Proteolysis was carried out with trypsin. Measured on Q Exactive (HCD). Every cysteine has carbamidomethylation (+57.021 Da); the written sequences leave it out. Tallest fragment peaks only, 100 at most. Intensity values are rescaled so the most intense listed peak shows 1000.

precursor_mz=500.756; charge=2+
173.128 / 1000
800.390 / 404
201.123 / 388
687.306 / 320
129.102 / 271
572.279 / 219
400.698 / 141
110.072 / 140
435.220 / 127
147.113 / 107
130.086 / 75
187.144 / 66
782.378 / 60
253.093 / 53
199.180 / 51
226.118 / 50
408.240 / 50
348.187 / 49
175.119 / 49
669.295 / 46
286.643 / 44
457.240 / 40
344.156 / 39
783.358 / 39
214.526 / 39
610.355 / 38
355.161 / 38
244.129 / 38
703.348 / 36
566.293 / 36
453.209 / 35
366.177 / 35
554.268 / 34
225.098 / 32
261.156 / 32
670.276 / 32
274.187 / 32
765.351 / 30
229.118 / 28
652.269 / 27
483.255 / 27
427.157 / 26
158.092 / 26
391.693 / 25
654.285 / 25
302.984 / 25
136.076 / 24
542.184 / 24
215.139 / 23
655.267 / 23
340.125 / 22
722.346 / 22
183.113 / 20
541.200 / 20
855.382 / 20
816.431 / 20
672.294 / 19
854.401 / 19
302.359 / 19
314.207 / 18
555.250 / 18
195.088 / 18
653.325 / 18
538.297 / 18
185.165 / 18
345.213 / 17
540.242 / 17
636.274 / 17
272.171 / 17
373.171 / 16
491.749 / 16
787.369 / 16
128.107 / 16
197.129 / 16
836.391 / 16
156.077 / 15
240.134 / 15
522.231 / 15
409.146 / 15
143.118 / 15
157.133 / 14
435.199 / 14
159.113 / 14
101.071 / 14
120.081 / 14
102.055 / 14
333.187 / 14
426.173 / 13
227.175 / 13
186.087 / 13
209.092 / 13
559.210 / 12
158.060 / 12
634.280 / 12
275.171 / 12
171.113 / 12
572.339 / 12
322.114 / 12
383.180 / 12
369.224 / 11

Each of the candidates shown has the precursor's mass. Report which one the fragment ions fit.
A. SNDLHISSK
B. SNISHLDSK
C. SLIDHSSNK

Answer: C
In terms of matched b and y ions, the counts are 3 for A, 3 for B and 16 for C.

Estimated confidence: near certain
Fragment matches: imm H 110.07, y(1)-H2O+ 129.10, y(1)-NH3+ 130.09, y(1)+ 147.11, a(2)+ 173.13, b(2)-H2O+ 183.11, LI-CO internal 199.18, b(2)+ 201.12, HS internal 225.10, LI internal 227.18, ID internal 229.12, y(2)-NH3+ 244.13, DH internal 253.09, y(2)+ 261.16, y(5)++ 286.64, b(3)+ 314.21, DHS-H2O internal 322.11, DHS internal 340.13, y(6)++ 344.16, y(3)+ 348.19, IDH internal 366.18, y(7)-H2O++ 391.69, y(7)++ 400.70, HSSN internal 426.17, DHSS internal 427.16, y(4)+ 435.22, IDHS internal 453.21, y(8)++ 457.24, precursor-H2O++ 491.75, a(5)+ 538.30, y(5)-H2O+ 554.27, y(5)-NH3+ 555.25, b(5)+ 566.29, y(5)+ 572.28, b(6)+ 653.33, y(6)-H2O+ 669.30, y(6)-NH3+ 670.28, y(6)+ 687.31, b(7)-H2O+ 722.35, y(7)-H2O+ 782.38, y(7)-NH3+ 783.36, y(7)+ 800.39, b(8)-H2O+ 836.39, b(8)+ 854.40